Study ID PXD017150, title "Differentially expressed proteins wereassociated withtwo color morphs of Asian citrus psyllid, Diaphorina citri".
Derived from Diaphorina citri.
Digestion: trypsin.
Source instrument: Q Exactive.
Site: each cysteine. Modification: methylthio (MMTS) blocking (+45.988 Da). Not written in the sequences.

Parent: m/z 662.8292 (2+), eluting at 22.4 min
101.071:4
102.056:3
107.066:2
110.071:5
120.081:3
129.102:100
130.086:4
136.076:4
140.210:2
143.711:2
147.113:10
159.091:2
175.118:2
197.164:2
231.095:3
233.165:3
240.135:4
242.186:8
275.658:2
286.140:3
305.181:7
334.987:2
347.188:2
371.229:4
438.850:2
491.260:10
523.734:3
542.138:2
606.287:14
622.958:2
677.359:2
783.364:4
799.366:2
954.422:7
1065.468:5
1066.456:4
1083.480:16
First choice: KLEQVAQFGCR
How sure: 0.90
Modified residues: only the fixed ones; Calculated monoisotopic mass: 1323.6428 Da; Precursor mass error: +0.8 ppm; Backbone bonds with an ion: 3 of 10; Order not shown by the fragments: K1-L2, Q4-C10
Ions assigned: 175.118 = y1 | 954.422 = y8 | 1083.480 = y9 | 242.186 = b2 | 371.229 = b3 | 1065.468 = y9-H2O | 1066.456 = y9-NH3 | 101.071 = immonium Q | 102.056 = immonium E | 120.081 = immonium F